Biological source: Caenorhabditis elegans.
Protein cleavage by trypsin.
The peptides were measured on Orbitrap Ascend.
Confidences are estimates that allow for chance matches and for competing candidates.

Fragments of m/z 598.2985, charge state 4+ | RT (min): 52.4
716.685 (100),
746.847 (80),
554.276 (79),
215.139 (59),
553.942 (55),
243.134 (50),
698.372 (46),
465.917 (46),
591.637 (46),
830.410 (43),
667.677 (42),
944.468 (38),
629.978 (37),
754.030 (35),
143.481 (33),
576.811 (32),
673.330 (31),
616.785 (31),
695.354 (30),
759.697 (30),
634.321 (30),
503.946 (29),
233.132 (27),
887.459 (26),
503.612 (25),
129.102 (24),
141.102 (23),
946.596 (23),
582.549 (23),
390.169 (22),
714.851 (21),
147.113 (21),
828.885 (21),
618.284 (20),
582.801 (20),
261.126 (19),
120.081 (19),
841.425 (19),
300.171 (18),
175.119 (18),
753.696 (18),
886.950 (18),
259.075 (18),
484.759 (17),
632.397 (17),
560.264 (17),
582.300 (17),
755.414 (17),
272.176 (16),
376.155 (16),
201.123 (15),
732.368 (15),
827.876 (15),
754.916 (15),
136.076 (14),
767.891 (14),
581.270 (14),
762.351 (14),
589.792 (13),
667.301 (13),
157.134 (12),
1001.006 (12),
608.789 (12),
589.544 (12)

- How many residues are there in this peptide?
  Residues: 20.

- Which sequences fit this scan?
  IEM[Oxidation]LDLC[Trioxidation]LKDHEVNIRDAAK, probability 90%

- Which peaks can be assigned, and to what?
  y1-H2O 129.10
y1 147.11
y2-NH3 201.12
a2 215.14
internal M[Oxidation]L-CO 233.13
b2 243.13
internal M[Oxidation]L 261.13
internal M[Oxidation]LD 376.16
b3 390.17
y12³⁺ 465.92
y13³⁺ 503.61
y13³⁺ M+1 503.95
y14³⁺ 553.94
y14³⁺ M+1 554.28
y10²⁺ 576.81
prec-CH4SO⁴⁺ 582.30
prec-CH4SO⁴⁺ M+1 582.55
prec-CH4SO⁴⁺ M+2 582.80
y15³⁺ 591.64
b5 618.28
y16³⁺ 629.98
y11²⁺ 634.32
y17³⁺ 667.68
y12²⁺ 698.37
y18³⁺ 716.69
y13²⁺ 754.92
y13²⁺ M+1 755.41
y19³⁺ 759.70
y14²⁺ 830.41
y15²⁺ 886.95
y15²⁺ M+1 887.46
y16²⁺ 944.47
y17²⁺ 1001.01